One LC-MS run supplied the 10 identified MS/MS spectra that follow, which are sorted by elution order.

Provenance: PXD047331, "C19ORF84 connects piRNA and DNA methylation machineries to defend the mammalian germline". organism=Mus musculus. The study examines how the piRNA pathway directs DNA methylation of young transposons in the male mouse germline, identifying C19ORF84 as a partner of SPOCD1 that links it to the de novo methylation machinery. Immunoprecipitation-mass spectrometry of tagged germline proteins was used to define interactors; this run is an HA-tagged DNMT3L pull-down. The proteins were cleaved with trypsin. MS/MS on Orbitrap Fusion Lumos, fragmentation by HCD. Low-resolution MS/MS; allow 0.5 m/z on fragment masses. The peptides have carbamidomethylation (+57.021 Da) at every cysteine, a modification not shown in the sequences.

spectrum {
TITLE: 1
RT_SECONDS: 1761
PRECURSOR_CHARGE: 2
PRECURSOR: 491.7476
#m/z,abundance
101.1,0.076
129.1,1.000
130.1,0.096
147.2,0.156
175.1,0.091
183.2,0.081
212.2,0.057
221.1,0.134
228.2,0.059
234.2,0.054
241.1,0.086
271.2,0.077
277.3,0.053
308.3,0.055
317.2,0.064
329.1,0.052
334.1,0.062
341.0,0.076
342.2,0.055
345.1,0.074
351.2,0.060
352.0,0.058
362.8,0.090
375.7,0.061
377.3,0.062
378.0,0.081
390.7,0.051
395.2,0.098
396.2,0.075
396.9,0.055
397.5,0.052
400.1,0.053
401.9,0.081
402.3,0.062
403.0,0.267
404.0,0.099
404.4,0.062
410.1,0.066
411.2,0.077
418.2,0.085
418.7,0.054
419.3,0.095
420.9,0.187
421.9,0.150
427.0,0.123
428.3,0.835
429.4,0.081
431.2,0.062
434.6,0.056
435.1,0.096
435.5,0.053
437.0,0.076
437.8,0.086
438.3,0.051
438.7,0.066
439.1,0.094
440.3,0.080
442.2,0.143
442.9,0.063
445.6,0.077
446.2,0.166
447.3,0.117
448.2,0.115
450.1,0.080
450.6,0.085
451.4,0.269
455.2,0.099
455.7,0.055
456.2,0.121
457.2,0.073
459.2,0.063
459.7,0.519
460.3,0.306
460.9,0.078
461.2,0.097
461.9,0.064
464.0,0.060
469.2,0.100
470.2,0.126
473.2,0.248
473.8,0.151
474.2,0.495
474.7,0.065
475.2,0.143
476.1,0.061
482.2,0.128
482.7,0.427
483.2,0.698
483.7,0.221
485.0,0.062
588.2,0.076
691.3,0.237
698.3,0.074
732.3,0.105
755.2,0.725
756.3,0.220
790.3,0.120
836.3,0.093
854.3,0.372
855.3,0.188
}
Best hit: KVGTSDM(+15.99)TK
Estimated confidence: 0.99
Could also be: -
Interpreted peaks: {"129.1": "y1-H2O", "755.2": "y7", "483.2": "precursor-H2O++", "854.3": "y8", "473.2": "b5", "756.3": "y7 iso1", "855.3": "y8 iso1", "147.2": "y1", "456.2": "b5-NH3", "455.2": "b5-H2O", "395.2": "y3", "836.3": "b8", "378.0": "y7++ or y3-NH3", "588.2": "b6", "101.1": "a1", "698.3": "y6", "228.2": "b2"}

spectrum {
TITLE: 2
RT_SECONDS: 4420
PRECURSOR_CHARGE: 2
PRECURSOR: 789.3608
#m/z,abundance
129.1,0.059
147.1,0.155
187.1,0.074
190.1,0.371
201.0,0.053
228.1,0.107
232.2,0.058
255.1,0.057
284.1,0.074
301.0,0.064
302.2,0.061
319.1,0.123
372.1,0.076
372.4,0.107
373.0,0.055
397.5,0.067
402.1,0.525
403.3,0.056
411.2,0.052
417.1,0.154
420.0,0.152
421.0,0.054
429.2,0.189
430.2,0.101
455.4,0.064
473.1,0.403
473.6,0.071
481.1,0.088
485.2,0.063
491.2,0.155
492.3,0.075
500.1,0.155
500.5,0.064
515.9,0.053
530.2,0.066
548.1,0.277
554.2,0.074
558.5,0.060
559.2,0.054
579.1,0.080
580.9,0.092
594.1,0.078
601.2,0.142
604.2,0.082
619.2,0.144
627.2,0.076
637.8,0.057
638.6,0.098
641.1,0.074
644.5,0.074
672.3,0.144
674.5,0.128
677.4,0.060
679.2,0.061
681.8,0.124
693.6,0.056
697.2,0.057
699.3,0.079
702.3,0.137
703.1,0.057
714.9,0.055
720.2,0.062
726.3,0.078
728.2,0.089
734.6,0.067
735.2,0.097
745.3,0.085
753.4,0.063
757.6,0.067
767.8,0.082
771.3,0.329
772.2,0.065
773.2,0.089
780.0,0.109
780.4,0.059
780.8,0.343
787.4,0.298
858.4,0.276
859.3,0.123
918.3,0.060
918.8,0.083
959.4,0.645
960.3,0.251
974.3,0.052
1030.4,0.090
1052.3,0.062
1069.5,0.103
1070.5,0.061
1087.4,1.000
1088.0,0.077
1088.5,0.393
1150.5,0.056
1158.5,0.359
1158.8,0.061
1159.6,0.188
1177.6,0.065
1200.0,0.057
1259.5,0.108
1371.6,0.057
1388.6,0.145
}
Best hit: (+42.01)-M(+15.99)ETAGATADATAGPQK
Estimated confidence: 0.99
Could also be: -
Interpreted peaks: {"1087.4": "y12", "959.4": "y10", "402.1": "b3-H2O", "473.1": "b4-H2O", "190.1": "b1", "1158.5": "y13", "787.4": "y8", "548.1": "b5", "858.4": "y9", "960.3": "y10 iso1", "429.2": "y4", "500.1": "y5", "491.2": "b4", "147.1": "y1", "420.0": "b3", "1388.6": "y15", "619.2": "b6", "672.3": "y7", "601.2": "y6 or b6-H2O", "702.3": "b7-H2O", "319.1": "b2", "859.3": "y9 iso1", "1259.5": "y14", "1069.5": "y12-H2O", "1030.4": "y11", "773.2": "b8-H2O", "372.1": "y3", "530.2": "b5-H2O", "301.0": "b2-H2O", "720.2": "b7", "129.1": "y1-H2O", "780.4": "precursor-H2O++", "1371.6": "y15-NH3", "403.3": "b3-H2O iso1", "421.0": "b3 iso1", "515.9": "y11++", "411.2": "y4-H2O"}

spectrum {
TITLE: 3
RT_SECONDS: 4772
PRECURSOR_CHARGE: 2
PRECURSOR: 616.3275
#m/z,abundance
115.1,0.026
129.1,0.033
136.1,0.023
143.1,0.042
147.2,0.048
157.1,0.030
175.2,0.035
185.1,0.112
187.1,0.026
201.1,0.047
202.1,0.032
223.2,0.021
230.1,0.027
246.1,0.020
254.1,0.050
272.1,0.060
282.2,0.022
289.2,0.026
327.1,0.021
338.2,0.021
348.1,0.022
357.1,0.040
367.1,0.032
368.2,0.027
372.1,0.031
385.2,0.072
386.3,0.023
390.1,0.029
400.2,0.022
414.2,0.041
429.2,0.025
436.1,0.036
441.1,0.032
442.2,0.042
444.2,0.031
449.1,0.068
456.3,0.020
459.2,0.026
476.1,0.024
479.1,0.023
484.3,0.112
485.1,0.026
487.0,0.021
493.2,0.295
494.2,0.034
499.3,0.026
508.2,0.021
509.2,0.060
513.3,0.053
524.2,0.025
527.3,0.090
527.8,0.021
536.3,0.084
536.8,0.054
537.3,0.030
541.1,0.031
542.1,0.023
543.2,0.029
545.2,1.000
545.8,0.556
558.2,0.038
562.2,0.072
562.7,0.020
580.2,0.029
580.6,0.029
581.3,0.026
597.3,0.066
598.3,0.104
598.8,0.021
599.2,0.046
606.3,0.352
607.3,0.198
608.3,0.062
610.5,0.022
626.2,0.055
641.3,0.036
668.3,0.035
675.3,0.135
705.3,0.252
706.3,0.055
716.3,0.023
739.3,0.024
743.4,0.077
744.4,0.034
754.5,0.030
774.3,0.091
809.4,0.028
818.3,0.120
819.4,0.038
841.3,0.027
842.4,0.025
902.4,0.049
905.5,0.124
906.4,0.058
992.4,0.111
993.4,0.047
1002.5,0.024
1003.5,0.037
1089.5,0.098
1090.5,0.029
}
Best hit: AAPSSLVLGM(+15.99)NR
Estimated confidence: 0.99
Could also be: -
Interpreted peaks: {"545.2": "y10++", "606.3": "y5", "493.2": "y4", "705.3": "y6", "905.5": "y8", "818.3": "y7", "992.4": "y9", "598.3": "a7", "1089.5": "y10", "527.3": "b6", "536.3": "y10-H2O++", "509.2": "b6-H2O", "272.1": "y2-NH3", "906.4": "y8 iso1", "706.3": "y6 iso1", "993.4": "y9 iso1", "143.1": "b2", "414.2": "b5", "819.4": "y7 iso1", "436.1": "y3", "175.2": "y1", "494.2": "y4 iso1", "157.1": "y1-H2O", "1090.5": "y10 iso1", "289.2": "y2", "115.1": "a2", "476.1": "y4-NH3", "739.3": "b8", "327.1": "b4"}

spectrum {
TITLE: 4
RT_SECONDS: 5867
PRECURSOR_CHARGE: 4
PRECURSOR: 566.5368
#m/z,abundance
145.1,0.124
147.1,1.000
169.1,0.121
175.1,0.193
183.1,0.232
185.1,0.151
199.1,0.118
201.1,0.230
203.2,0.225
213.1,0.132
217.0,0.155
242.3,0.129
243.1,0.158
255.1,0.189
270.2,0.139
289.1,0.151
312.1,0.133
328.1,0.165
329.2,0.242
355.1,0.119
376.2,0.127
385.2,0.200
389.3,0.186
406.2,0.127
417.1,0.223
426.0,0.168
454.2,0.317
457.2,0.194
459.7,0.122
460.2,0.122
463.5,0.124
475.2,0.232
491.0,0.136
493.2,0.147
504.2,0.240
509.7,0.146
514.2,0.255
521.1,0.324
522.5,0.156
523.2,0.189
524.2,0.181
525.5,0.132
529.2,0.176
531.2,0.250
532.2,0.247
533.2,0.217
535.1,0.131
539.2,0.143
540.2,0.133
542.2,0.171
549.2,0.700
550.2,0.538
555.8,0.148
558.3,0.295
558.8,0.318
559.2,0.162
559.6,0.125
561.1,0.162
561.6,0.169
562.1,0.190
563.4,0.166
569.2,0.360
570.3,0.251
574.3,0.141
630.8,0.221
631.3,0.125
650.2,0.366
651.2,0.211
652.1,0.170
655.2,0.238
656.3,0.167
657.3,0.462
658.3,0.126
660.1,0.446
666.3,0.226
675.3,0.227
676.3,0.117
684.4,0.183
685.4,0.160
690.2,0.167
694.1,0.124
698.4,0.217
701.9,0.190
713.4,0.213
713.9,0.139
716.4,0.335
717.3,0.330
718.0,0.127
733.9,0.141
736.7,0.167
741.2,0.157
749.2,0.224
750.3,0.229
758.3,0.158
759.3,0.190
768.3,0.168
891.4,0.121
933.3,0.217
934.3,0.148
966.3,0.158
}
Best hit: KKLETDLTQLQSEVEDACR
Estimated confidence: 0.90
Could also be: -
Interpreted peaks: {"650.2": "y5", "521.1": "y4", "175.1": "y1", "406.2": "y3"}

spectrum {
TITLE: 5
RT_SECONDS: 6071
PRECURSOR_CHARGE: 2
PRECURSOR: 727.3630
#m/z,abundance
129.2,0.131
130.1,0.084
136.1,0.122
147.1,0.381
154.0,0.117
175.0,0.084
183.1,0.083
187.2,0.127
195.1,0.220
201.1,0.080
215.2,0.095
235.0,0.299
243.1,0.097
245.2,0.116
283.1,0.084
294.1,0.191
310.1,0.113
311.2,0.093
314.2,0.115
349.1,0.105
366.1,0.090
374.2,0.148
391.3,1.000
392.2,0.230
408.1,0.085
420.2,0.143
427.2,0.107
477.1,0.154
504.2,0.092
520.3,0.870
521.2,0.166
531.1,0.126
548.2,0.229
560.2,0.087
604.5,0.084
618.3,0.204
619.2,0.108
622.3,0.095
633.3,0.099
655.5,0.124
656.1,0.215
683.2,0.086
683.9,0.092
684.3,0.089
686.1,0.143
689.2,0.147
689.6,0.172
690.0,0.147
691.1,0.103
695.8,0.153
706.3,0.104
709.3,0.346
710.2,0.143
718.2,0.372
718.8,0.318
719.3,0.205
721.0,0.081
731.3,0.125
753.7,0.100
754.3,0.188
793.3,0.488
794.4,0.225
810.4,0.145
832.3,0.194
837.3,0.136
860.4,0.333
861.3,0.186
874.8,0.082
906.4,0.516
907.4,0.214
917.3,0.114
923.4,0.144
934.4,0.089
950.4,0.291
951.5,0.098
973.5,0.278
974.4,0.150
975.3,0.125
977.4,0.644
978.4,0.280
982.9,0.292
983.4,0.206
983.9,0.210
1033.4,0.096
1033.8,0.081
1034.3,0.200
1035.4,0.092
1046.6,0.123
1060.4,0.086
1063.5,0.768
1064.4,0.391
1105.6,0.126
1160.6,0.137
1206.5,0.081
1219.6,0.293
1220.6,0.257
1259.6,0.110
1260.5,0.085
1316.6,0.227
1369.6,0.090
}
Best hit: SM(+15.99)NQAICIPLYK
Estimated confidence: 0.99
Could also be: -
Interpreted peaks: {"520.3": "y4", "977.4": "y8", "906.4": "y7", "793.3": "y6", "147.1": "y1", "718.2": "precursor-H2O++", "235.0": "b2", "1219.6": "y10", "978.4": "y8 iso1", "1220.6": "y10 iso1", "548.2": "b5", "794.4": "y6 iso1", "907.4": "y7 iso1", "521.2": "y4 iso1", "477.1": "b4", "531.1": "b5-NH3", "1105.6": "y9", "136.1": "Y immonium", "917.3": "b8-NH3", "310.1": "y2", "349.1": "b3", "633.3": "y5", "683.9": "y11++", "934.4": "b8"}

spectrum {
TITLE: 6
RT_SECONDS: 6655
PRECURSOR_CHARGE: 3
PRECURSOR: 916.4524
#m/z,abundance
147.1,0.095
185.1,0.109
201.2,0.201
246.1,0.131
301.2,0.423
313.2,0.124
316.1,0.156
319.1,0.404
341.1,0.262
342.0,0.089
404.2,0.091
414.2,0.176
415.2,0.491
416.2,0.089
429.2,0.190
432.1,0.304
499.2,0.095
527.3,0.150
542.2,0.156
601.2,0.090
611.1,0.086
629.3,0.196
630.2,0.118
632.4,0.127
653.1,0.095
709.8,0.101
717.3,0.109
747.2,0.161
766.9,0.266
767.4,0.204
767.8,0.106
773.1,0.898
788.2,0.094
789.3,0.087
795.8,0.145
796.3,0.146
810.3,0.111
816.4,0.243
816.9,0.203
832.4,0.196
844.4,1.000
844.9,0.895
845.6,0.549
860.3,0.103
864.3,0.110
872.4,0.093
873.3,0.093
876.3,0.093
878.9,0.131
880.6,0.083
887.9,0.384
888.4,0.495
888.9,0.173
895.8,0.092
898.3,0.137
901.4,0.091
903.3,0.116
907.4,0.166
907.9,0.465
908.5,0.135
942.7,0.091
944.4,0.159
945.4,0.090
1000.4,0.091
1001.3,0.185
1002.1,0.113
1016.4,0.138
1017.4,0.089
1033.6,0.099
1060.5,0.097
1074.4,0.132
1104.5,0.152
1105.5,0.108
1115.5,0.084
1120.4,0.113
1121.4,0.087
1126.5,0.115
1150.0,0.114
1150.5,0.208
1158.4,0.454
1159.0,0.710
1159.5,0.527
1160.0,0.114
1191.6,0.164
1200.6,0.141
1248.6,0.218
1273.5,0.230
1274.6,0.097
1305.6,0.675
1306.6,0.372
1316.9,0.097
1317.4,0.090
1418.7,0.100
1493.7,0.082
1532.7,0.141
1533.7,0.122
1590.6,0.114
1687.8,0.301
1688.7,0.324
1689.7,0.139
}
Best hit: ASCLPAM(+15.99)LLSPPPGSHVIDACAAPGNK
Estimated confidence: 0.99
Could also be: -
Interpreted peaks: {"844.4": "y17++", "773.1": "y23+++", "1159.0": "y23++", "888.4": "y18++", "415.2": "y4", "319.1": "b3", "1688.7": "y17 iso1", "432.1": "b4", "1687.8": "y17", "816.9": "b16++", "1001.3": "y20++", "414.2": "b4-H2O", "747.2": "b7 or y15++", "944.4": "y19++", "796.3": "y16++", "1016.4": "y10", "1074.4": "y21++", "903.3": "y9", "1590.6": "y16", "717.3": "y7", "860.3": "b8", "1060.5": "b10", "147.1": "y1", "788.2": "y8", "404.2": "a4", "416.2": "y4 iso1", "1017.4": "y10 iso1", "1115.5": "y11", "1493.7": "y15"}

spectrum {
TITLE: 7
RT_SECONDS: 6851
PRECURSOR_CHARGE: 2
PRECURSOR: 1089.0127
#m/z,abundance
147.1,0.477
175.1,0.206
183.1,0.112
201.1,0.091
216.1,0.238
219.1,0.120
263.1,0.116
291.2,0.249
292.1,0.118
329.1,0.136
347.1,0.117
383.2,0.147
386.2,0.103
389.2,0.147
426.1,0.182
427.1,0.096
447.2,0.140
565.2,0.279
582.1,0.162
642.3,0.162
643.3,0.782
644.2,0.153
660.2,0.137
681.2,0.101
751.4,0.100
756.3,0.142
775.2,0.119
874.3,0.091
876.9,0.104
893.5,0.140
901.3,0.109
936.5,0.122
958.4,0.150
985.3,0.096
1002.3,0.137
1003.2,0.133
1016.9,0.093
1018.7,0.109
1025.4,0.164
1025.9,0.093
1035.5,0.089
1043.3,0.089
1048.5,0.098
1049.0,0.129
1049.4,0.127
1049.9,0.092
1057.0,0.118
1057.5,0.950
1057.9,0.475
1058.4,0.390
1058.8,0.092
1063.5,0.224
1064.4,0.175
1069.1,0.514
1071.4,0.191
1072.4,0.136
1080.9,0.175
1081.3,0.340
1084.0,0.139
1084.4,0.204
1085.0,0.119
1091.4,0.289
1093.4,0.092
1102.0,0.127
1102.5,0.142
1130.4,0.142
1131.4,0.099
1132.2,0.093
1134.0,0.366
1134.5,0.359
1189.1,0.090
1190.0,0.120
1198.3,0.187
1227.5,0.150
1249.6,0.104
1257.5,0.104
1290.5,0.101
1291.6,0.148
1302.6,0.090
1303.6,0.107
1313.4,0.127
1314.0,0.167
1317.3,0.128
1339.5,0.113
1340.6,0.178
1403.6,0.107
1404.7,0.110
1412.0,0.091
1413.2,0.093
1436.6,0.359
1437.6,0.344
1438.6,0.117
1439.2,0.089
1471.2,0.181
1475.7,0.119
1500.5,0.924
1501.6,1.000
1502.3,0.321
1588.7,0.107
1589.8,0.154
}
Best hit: M(+15.99)DYYNALNLYM(+15.99)HQVLTR
Estimated confidence: 0.90
Could also be: -
Interpreted peaks: {"1063.5": "y8", "175.1": "y1", "426.1": "b3", "1064.4": "y8 iso1", "389.2": "y3", "756.3": "b6-H2O", "263.1": "b2", "1404.7": "y11 iso1", "1588.7": "y13", "1403.6": "y11", "1290.5": "y10"}

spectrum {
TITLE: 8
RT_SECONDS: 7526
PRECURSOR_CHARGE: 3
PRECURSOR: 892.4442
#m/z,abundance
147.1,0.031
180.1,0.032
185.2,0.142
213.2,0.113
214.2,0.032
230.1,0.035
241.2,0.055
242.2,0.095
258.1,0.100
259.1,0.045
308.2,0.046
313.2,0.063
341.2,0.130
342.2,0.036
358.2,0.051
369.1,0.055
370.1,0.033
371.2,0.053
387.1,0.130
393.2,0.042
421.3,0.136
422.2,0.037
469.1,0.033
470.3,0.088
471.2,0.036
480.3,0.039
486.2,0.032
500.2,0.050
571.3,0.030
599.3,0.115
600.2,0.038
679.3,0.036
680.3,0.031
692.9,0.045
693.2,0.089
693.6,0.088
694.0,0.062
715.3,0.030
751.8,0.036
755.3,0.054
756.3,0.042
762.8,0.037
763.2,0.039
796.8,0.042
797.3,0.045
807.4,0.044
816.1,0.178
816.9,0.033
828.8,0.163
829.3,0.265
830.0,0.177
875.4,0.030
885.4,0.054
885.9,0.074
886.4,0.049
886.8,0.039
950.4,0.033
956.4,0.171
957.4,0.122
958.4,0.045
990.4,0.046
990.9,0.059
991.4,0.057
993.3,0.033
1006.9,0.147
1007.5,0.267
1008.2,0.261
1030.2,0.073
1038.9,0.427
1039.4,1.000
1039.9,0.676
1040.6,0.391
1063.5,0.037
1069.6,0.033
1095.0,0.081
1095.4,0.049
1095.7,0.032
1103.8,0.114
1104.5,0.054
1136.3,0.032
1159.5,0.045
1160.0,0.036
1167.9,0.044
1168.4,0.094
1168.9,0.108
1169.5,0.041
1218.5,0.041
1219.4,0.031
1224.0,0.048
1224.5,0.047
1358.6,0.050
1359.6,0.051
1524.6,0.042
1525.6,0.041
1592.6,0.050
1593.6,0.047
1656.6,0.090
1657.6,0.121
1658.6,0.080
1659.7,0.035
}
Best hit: VLQEEPPLLPGHM(+15.99)GFSGDFQSFVK
Estimated confidence: 0.99
Could also be: -
Interpreted peaks: {"1039.4": "y19++", "829.3": "y15++", "185.2": "a2", "341.2": "b3", "599.3": "b5", "1103.8": "y20++", "213.2": "b2", "1168.4": "y21++", "1656.6": "y15", "693.2": "y19+++", "470.3": "b4", "1095.0": "y20-NH3++ or y20-H2O++", "313.2": "a3", "885.4": "y16++", "755.3": "y6", "990.4": "y18++", "393.2": "y3", "1218.5": "y11", "480.3": "y4", "600.2": "b5 iso1", "471.2": "b4 iso1", "751.8": "y13++", "679.3": "b6-NH3", "147.1": "y1", "1219.4": "y11 iso1"}

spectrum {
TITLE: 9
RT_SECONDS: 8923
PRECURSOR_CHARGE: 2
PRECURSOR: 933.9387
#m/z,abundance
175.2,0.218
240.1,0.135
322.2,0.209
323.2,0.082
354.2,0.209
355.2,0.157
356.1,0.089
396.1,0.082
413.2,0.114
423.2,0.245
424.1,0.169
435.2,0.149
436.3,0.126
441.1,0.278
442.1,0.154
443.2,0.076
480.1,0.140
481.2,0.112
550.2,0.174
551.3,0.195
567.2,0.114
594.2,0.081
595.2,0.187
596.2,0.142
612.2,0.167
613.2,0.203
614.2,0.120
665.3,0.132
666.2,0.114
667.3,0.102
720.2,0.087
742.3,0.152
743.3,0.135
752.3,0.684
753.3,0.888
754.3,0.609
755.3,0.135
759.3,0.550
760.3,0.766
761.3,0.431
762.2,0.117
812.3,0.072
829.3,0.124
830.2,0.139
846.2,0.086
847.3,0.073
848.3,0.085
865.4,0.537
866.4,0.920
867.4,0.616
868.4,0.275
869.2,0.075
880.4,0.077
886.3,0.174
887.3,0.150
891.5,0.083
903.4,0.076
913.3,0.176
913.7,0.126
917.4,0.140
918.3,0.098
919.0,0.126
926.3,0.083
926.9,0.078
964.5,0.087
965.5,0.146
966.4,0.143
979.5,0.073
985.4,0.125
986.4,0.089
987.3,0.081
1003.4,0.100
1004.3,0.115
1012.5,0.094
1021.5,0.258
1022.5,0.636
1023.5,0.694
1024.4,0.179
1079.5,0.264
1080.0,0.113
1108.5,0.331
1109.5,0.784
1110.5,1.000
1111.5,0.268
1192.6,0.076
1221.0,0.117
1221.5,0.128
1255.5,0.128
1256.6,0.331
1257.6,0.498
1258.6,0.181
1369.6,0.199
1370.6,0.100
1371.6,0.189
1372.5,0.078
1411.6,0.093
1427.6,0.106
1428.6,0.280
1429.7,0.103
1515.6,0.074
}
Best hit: (-17.03)-QQNSGNFSGVISDDLFR
Estimated confidence: 0.99
Could also be: -
Interpreted peaks: {"752.3": "y6", "759.3": "b7", "865.4": "y7", "1108.5": "y10", "441.1": "b4", "1021.5": "y9", "423.2": "b4-H2O", "175.2": "y1", "322.2": "y2", "354.2": "b3", "1369.6": "y12", "595.2": "b6-NH3", "886.3": "b9-NH3", "550.2": "y4", "612.2": "b6", "742.3": "b7-NH3", "435.2": "y3", "480.1": "b5-H2O", "240.1": "b2", "665.3": "y5", "1255.5": "y11", "985.4": "b10-NH3", "829.3": "b8-NH3", "413.2": "a4", "1370.6": "y12 iso1", "986.4": "b10-NH3 iso1", "964.5": "y8", "846.2": "b8", "594.2": "b6-H2O", "903.4": "b9"}

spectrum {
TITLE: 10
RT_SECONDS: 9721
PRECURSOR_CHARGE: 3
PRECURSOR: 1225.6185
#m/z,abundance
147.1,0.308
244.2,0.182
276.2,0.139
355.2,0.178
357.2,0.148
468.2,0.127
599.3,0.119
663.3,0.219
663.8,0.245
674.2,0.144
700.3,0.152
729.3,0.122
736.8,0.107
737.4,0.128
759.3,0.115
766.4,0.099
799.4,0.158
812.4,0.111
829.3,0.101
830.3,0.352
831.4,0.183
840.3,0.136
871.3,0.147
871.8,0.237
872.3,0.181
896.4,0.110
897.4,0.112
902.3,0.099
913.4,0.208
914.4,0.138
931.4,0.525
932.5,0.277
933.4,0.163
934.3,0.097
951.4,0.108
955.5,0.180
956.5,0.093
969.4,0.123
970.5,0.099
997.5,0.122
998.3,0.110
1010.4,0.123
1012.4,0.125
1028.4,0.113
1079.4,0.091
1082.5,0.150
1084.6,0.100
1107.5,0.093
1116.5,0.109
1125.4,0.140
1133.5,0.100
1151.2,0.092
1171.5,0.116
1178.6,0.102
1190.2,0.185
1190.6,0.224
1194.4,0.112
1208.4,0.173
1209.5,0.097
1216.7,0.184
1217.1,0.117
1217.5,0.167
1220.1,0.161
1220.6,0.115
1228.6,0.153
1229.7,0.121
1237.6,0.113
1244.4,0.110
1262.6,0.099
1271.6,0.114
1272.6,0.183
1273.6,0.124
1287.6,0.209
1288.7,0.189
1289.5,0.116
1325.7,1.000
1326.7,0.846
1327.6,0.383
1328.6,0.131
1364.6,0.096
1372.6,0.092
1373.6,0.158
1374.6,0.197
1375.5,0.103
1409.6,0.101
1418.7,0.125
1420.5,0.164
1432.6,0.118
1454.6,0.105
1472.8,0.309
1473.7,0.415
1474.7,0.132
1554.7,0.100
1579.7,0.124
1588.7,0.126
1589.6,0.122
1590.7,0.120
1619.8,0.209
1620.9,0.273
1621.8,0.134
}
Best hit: TPTQM(+15.99)VGVTPCVSGPLEDGLFFPGSEGVVTLELPK
Estimated confidence: 0.99
Could also be: -
Interpreted peaks: {"1325.7": "y13", "1326.7": "y13 iso1", "931.4": "b9", "830.3": "b8", "1472.8": "y14", "147.1": "y1", "932.5": "b9 iso1", "1619.8": "y15", "1287.6": "b12", "913.4": "b9-H2O", "1374.6": "b13", "1288.7": "b12 iso1", "831.4": "b8 iso1", "955.5": "y9", "799.4": "y7", "1228.6": "y12", "700.3": "y6", "357.2": "y3", "674.2": "b6", "468.2": "y4-H2O", "1010.4": "b10-H2O", "1229.7": "y12 iso1", "599.3": "y5", "1171.5": "b11-NH3", "1028.4": "b10 or b20++", "812.4": "b8-H2O", "1375.5": "b13 iso1", "1084.6": "y10", "956.5": "y9 iso1", "1151.2": "y22++"}